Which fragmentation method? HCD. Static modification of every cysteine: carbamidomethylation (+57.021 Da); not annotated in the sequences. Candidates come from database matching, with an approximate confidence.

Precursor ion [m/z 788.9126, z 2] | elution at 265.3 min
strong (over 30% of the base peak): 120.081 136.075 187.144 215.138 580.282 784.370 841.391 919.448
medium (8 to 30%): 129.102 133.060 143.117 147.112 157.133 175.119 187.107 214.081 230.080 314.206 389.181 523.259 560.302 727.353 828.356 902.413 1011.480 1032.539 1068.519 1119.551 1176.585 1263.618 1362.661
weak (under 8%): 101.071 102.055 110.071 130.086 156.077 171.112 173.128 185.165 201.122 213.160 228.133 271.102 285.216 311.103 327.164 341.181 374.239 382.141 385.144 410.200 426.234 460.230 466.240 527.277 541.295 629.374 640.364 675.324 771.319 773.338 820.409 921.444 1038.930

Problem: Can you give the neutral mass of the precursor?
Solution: 1575.811 Da, which is the difference m/z − 1.00728 multiplied by 2.

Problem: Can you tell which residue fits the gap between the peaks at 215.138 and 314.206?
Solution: The interval measures 99.068 and matches valine (V), residue mass 99.068.

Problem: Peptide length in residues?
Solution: A total of 15 residues.

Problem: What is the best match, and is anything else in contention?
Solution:
- TLVSGSLPFDGQ[Deamidated]NLK (fairly high, 95%)

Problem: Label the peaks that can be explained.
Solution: 147.11: y1 | 374.24: y3 | 560.30: y5 | 675.32: y6 | 919.45: y8 | 460.23: y8 2+ | 1032.54: y9 | 1176.59: y11 | 1263.62: y12 | 215.14: b2 | 314.21: b3 | 129.10: y1-H2O | 130.09: y1-NH3 | 580.28: y11-NH3 2+ | 527.28: b6-H2O | 640.36: b7-H2O | 187.14: a2 | 173.13: SL-CO internal | 185.17: LV-CO internal | 187.11: VS internal | 201.12: SL internal | 213.16: LV internal | 228.13: NL internal | 120.08: imm(F)

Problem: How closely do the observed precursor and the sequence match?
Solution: We calculate m/z 788.9145, so the error is -2.4 ppm.

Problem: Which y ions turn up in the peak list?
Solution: y1, y3, y5, y6, y8, y9, y11 and y12.

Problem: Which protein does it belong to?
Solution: Serine/threonine-protein kinase MARK1 (MARK1, Q9P0L2), residues 249 to 263; number of other genes with the same peptide: 2.

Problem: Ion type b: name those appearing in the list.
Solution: b2 and b3.